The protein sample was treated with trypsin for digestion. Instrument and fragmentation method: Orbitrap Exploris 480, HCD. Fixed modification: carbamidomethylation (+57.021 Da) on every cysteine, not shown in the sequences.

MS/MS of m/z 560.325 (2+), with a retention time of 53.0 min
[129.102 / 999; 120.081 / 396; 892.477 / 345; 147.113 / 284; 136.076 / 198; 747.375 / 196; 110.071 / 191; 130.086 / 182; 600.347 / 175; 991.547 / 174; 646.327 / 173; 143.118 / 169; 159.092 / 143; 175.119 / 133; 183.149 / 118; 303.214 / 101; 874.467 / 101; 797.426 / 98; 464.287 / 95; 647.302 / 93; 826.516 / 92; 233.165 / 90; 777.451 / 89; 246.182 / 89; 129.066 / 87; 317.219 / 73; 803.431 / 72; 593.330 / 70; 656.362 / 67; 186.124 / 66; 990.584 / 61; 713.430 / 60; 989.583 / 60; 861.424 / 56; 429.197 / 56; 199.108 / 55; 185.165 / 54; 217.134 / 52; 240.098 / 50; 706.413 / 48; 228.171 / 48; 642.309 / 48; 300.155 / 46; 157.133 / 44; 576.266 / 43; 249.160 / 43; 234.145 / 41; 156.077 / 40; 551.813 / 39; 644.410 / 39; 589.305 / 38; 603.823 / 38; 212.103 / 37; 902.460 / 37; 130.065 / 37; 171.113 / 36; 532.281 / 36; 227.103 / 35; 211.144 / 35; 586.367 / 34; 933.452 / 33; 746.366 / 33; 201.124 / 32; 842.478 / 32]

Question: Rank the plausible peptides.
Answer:
* KVDAIEFAVK	0.99

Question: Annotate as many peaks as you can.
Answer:
  129.102 y_1-18
  120.081 imm(F)
  892.477 y_8
  147.113 y_1
  130.086 y_1-17
  991.547 y_9
  874.467 b_8
  464.287 y_4
  777.451 y_7
  246.182 y_2
  317.219 y_3
  803.431 b_7
  593.330 y_5
  656.362 b_6
  429.197 int(DAIE)
  706.413 y_6
  228.171 b_2
  300.155 int(DAI)
  551.813 parent-17^2+
  211.144 b_2-17

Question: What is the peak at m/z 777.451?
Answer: Assignment for m/z 777.451: y_7, i.e. the last 7 residues (AIEFAVK), charge 1+.